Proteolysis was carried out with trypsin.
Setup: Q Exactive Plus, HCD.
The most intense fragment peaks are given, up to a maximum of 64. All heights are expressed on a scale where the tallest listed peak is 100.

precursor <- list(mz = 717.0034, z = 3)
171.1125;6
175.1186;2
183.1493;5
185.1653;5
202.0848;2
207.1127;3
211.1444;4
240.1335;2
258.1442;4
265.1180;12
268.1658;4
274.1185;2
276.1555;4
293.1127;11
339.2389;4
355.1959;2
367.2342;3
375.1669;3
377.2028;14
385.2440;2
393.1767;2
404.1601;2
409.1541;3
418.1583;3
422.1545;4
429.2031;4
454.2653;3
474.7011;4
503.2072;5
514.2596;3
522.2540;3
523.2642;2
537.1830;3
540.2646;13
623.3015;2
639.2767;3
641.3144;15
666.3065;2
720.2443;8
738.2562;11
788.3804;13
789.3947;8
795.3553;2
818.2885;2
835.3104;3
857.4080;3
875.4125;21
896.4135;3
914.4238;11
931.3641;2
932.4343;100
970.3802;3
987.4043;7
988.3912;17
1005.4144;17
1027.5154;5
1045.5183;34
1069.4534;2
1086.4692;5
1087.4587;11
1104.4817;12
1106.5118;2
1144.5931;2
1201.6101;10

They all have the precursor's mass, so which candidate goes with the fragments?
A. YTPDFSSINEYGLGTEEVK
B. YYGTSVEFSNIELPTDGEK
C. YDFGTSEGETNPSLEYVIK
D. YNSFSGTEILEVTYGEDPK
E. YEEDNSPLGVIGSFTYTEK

YEEDNSPLGVIGSFTYTEK, labeled E. b and y ion matches: 1 for A, 2 for B, 0 for C, 0 for D and 18 for E.

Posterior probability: 99%
Peak identities: 171.1125 -> internal LG | 183.1493 -> internal PL-28 | 211.1444 -> internal PL | 258.1442 -> y(2)-18 | 265.1180 -> a(2) | 268.1658 -> internal PLG | 276.1555 -> y(2) | 293.1127 -> b(2) | 355.1959 -> internal SPLG | 367.2342 -> internal PLGV | 377.2028 -> y(3) | 393.1767 -> internal GSFT | 422.1545 -> b(3) | 429.2031 -> y(7)-18^2 | 514.2596 -> y(9)-18^2 | 522.2540 -> y(4)-18 | 523.2642 -> y(9)^2 | 537.1830 -> b(4) | 540.2646 -> y(4) | 623.3015 -> y(5)-18 | 641.3144 -> y(5) | 720.2443 -> b(6)-18 | 738.2562 -> b(6) | 788.3804 -> y(6) | 818.2885 -> b(7)-17 | 835.3104 -> b(7) | 857.4080 -> y(7)-18 | 875.4125 -> y(7) | 914.4238 -> y(8)-18 | 931.3641 -> b(8)-17 | 932.4343 -> y(8) | 987.4043 -> b(9)-18 | 988.3912 -> b(9)-17 | 1005.4144 -> b(9) | 1027.5154 -> y(9)-18 | 1045.5183 -> y(9) | 1086.4692 -> b(10)-18 | 1087.4587 -> b(10)-17 | 1104.4817 -> b(10) | 1144.5931 -> y(10) | 1201.6101 -> y(11)